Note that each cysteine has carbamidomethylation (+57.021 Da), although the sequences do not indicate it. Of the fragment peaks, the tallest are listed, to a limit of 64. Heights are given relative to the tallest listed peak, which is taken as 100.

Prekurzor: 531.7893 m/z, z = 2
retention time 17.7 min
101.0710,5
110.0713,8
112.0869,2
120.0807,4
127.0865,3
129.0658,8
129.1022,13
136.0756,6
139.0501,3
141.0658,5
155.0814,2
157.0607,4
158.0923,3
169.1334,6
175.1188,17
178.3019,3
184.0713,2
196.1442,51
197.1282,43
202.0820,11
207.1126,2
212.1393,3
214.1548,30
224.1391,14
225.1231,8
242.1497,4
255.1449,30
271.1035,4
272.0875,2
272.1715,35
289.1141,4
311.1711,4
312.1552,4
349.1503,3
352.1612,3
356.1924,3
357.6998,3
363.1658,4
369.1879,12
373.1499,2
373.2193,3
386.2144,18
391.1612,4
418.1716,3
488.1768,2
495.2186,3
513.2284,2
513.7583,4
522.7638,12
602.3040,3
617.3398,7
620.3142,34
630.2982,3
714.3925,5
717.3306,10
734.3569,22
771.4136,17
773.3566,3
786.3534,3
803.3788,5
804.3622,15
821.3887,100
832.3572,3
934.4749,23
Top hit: KYGPPFPTR, probability 0.95
Mods: none
Calculated mass: 1061.5658 Da
Precursor error: -1.7 ppm
Matched intensity: 16%
Bonds covered: 6 of 8
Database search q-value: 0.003
Protein's organism: Scylla paramamosain
Matched peaks:
m/z 175.12: y1
m/z 373.22: y3
m/z 617.34: y5
m/z 714.39: y6
m/z 357.70: y6++
m/z 771.41: y7
m/z 386.21: y7++
m/z 934.47: y8
m/z 158.09: y1-NH3
m/z 356.19: y3-NH3
m/z 112.09: R-NH3 immonium
m/z 120.08: F immonium
m/z 136.08: Y immonium

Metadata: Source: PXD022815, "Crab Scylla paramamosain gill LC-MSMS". Sample organism: Scylla paramamosain. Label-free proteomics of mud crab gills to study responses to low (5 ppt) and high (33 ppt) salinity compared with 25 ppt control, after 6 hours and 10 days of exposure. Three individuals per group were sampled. Proteolysis: trypsin. Instrument used: Orbitrap Fusion Lumos. Fragmentation used: HCD.